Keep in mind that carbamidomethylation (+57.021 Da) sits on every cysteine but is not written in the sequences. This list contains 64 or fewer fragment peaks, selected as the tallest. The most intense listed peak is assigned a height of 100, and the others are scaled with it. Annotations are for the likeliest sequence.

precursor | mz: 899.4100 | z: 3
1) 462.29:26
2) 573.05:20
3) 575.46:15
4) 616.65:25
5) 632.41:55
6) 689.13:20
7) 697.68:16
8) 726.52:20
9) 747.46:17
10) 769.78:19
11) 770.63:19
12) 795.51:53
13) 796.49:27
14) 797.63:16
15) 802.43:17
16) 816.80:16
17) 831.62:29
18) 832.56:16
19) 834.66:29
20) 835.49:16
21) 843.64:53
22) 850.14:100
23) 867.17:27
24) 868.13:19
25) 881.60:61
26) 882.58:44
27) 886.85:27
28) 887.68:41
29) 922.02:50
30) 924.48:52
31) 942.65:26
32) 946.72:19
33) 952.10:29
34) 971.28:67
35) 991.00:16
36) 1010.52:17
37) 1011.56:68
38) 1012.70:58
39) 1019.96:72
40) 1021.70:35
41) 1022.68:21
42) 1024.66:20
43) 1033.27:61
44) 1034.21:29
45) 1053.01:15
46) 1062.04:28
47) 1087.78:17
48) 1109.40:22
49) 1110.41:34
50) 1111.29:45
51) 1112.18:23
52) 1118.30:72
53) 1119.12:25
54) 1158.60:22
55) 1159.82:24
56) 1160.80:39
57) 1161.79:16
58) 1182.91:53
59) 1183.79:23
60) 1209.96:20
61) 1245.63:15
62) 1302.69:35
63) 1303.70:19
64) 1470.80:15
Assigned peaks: 462.29 [y4] | 575.46 [y5 +I] | 632.41 [y6 +G] | 795.51 [y7 +Y] | 924.48 [y8 +E] | 1011.56 [y9 +S] | 1158.60 [y10 +F] | 1245.63 [y11 +S] | 1302.69 [y12 +G] | 831.62 [y23+++] | 573.05 [b11++] | 616.65 [b12++ +S] | 726.52 [b14++ +YG] | 769.78 [b15++ +S] | 843.64 [b16++ +F] | 886.85 [b17++ +S] | 1033.27 [b19++ +EY] | 1118.30 [b21++ +GI] | 1182.91 [b22++ +E] | 689.13 [b13-H2O++] | 834.66 [b16-H2O++] | 942.65 [b18-H2O++] | 796.49 [y7 M+1] | 1303.70 [y12 M+1]
Candidates, best first:
1. GFRPGDCVAALSYGSFSEYGIESAR: near certain
Chemical formula: C118H174N32O39S; Calculated mass: 2695.2337 Da; Mass error: -9.4 ppm; Bond coverage: 13 of 24; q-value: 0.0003; Protein: Enoyl reductase (ER) domain-containing protein (CHLRE_16g677950v5, A0A2K3CV96); Protein positions: 413-437; Taxon: Chlamydomonas reinhardtii

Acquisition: The sample was obtained from Chlamydomonas reinhardtii. The sample: run type: fraction series; strain: UTEX 2337 (cell wall-less); material: whole cells; extract: nuclear extract (CelLytic PN kit); method: size exclusion fractionation (BioSep-SEC-s4000), Orbitrap Fusion; fraction: 34. The proteins underwent trypsin digestion. The fragment scans are low resolution (about ±0.5 m/z).